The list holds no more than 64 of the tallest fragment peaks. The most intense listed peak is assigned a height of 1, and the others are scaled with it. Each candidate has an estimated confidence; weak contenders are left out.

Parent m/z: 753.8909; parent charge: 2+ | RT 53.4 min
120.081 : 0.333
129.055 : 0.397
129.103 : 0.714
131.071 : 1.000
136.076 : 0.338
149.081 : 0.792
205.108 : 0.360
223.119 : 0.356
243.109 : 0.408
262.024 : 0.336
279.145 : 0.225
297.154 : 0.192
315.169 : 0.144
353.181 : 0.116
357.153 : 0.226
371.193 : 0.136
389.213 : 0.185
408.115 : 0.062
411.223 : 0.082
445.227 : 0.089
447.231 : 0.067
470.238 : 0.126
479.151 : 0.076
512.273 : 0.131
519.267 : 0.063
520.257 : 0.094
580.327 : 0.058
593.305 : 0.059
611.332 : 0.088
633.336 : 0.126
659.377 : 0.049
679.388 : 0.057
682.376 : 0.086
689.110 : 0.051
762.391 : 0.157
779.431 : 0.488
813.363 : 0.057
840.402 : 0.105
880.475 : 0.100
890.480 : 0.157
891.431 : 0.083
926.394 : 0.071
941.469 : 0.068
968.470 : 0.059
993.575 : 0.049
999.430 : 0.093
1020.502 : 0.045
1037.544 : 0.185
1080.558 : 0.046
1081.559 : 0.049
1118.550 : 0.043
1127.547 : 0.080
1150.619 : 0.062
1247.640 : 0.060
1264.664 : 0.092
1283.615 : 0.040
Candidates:
#1 NQNLFKELMNQK, probability 0.99
Chemical formula: C65H107N19O20S; Calculated mass: 1505.7660 Da; Precursor error: +0.8 ppm; Intensity explained: 31%; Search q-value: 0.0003; Source protein: Merozoite surface protein 9 (MSP9, Q8I5D2); Protein positions: 175-186; Organism: Plasmodium falciparum; Stretches of unproven order: N1-Q2, N10-K12
Ion assignments:
ion	m/z
F immonium	120.081
y1-H2O	129.103
b2	243.109
b3	357.153
y3	389.213
b4	470.238
y8²⁺	519.267
y4	520.257
y5	633.336
y6	762.391
y7	890.480
y8-NH3	1020.502
y8	1037.544
b9	1118.550
y9	1150.619
y10-NH3	1247.640
y10	1264.664

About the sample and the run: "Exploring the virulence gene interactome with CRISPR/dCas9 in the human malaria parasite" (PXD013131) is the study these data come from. Origin (species): Plasmodium falciparum 3D7. Sample details: strain: 3D7. Protease: trypsin. Instrument: Q Exactive HF-X; fragmentation: HCD.